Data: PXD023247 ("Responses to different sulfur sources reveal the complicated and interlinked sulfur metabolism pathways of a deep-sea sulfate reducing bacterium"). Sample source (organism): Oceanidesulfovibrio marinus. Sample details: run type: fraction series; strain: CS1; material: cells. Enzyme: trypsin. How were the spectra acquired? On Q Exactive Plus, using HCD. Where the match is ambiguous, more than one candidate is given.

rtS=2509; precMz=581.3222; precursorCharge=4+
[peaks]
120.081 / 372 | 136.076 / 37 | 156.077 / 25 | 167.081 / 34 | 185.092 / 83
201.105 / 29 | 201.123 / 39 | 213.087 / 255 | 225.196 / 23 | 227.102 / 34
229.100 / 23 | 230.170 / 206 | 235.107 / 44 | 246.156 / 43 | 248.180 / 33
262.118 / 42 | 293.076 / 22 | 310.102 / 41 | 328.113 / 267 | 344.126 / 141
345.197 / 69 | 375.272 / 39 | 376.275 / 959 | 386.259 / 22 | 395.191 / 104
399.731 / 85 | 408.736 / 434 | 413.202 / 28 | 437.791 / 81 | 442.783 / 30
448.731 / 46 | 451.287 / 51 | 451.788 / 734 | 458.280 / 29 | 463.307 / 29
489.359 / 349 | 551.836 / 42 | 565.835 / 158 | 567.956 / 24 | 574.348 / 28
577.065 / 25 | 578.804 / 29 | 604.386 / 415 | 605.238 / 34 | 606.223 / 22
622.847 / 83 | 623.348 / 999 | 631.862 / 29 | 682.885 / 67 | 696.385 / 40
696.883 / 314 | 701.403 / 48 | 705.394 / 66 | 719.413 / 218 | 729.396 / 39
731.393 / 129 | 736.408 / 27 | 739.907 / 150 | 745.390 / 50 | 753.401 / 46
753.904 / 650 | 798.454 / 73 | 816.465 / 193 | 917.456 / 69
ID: [TMT6plex]-DLSK[TMT6plex]PMDFNPDDIK[TMT6plex] (prob. 99%)
PTMs: a TMT 6/10/11-plex tag on the N-terminus, a TMT 6/10/11-plex tag on K4 and a TMT 6/10/11-plex tag on K14 | Calculated mass: 2321.2546 Da | Error: +2.2 ppm | Backbone bonds with an ion: 11 of 13 | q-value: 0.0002 | From protein: Periplasmic [NiFe] hydrogenase large subunit (DQK91_07035, A0A6P1ZIP9) | Location: 310-323 | Observed mass: 2321.260 Da | Residues whose order the peaks leave open: S3-K4, P5-M6
Fragment annotation: [(623.348, "b7++"), (376.275, "y1"), (451.788, "b4++"), (753.904, "b9++"), (408.736, "y5++"), (604.386, "y3"), (120.081, "Imm-F"), (489.359, "y2"), (696.883, "b8++"), (328.113, "internal PDD"), (213.087, "internal PD"), (719.413, "y4"), (230.170, "whole tag"), (816.465, "y5"), (565.835, "b6++"), (344.126, "internal PMD"), (399.731, "y5-H2O++"), (185.092, "internal PD-CO"), (798.454, "y5-H2O"), (345.197, "b1"), (917.456, "b12++"), (745.390, "b9-NH3++"), (701.403, "y4-H2O"), (262.118, "internal FN"), (201.123, "internal LS"), (605.238, "internal PMDFN"), (442.783, "b4-H2O++"), (458.280, "b2"), (201.105, "internal PM-CO"), (577.065, "precursor-NH3++++"), (229.100, "internal PM")]